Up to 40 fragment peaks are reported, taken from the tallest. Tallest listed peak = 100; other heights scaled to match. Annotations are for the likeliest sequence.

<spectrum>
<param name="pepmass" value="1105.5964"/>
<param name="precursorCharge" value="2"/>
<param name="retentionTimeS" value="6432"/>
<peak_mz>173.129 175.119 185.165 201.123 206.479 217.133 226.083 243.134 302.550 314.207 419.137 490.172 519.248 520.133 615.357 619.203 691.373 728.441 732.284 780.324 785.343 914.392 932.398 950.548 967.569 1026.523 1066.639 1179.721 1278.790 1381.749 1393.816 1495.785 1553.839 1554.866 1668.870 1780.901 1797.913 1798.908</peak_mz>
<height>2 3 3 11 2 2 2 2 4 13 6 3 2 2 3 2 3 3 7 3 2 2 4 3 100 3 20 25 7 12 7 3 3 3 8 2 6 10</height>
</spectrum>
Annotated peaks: {"a2+": 173.129, "y1+": 175.119, "b2+": 201.123, "b3+": 314.207, "int EDC(cam)D": 520.133, "y6+": 615.357, "y7+": 728.441, "b8-H2O+": 914.392, "b8+": 932.398, "y10-NH3+": 950.548, "y10+": 967.569, "y11+": 1066.639, "y12+": 1179.721, "y13+": 1278.790, "y14+": 1393.816, "y15+": 1553.839, "y16+": 1668.870, "y17-NH3+": 1780.901, "y17+": 1797.913, "y17+ iso1": 1798.908}
Best hit: SILVEDC(cam)DVLVPAALGGVINR [firm]
Formula: C96H164N26O31S | Bonds covered: 13 of 20 | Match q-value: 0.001 | Protein: Glutamate dehydrogenase (KK1_018373, A0A151T9S6) | Protein positions: 283-303 | Protein's organism: Cajanus cajan | Termini: one end was not made by the enzyme

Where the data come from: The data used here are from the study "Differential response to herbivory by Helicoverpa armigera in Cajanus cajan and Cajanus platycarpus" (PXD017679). This sample is of Cajanus cajan origin. Sample details: material: leaf. The protein sample was treated with trypsin for digestion. The spectra were recorded on Q Exactive HF.